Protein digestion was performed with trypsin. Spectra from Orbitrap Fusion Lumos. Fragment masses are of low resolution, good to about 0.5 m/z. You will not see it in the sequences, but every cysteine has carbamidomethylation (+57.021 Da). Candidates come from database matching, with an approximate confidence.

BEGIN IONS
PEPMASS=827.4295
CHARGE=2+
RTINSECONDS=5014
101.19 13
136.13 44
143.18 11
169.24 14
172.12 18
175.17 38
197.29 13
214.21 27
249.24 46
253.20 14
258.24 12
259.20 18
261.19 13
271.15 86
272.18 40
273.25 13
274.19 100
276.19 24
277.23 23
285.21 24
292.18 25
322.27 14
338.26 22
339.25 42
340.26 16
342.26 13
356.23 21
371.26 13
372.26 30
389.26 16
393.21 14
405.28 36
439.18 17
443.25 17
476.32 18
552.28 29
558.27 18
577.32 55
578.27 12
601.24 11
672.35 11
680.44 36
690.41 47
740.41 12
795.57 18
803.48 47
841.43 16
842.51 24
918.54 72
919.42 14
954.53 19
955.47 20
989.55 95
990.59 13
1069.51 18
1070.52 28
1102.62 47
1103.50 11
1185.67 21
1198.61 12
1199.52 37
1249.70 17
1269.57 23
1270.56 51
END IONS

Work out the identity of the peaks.
136.13 = imm. Y, 175.17 = y1, 249.24 = a2, 259.20 = b2-H2O, 274.19 = y2, 277.23 = b2, 371.26 = y3-H2O, 372.26 = y3-NH3, 389.26 = y3, 405.28 = b3, 476.32 = y4, 552.28 = b4, 577.32 = y5, 578.27 = y5 isotope, 672.35 = y6-H2O, 690.41 = y6, 803.48 = y7, 918.54 = y8, 919.42 = y8 isotope, 989.55 = y9, 990.59 = y9 isotope, 1102.62 = y10, 1103.50 = y10 isotope, 1249.70 = y11

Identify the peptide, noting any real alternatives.
IYQM[Oxidation]LADLITSDVR
ID confidence: 0.99